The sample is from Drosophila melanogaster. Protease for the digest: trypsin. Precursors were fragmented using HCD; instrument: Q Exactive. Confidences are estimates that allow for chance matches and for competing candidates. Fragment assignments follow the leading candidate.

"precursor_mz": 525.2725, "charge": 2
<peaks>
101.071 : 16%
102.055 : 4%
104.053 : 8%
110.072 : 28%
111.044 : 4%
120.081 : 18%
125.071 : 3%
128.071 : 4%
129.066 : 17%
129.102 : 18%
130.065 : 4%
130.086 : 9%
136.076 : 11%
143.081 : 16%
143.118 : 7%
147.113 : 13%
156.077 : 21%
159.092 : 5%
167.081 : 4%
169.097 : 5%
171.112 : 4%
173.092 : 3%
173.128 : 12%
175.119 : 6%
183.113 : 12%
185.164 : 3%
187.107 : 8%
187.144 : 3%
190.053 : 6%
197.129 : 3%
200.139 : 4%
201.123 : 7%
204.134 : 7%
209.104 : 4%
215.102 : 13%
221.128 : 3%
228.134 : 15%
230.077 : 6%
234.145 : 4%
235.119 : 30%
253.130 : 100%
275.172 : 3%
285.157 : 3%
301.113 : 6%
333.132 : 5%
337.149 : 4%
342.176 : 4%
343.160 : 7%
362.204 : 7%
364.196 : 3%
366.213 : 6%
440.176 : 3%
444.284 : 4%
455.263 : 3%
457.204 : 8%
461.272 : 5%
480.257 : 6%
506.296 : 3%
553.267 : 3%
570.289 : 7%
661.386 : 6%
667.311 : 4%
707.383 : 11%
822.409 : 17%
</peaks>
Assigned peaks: 156.08 is y1 +H; 253.13 is y2 +P; 366.21 is y3 +I; 480.26 is y4 +N; 707.38 is y7 +GGL; 822.41 is y8 +D; 129.07 is b2 +GA; 228.13 is b3 +V; 343.16 is b4 +D; 457.20 is b6 +GG; 570.29 is b7 +L; 235.12 is y2-H2O; 101.07 is a2; 200.14 is a3; 143.12 is internal AV-CO; 171.11 is internal AV; 187.11 is internal VD-CO; 215.10 is internal VD; 230.08 is internal DGG; 285.16 is internal GLN; 342.18 is internal GGLN; 110.07 is H immonium
Best hit: GAVDGGLNIPH (prob. 99%)
Formula: C45H72N14O15 | Precursor mass error: +0.3 ppm | Intensity explained: 57% | Bonds covered: 8 of 10 | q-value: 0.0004 | Protein match: Large ribosomal subunit protein uL18 (RpL5, Q9W5R8) | Residues: 165-175 | Taxon: Drosophila melanogaster | Observed mass: 1048.530 Da | Termini: one end was not made by the enzyme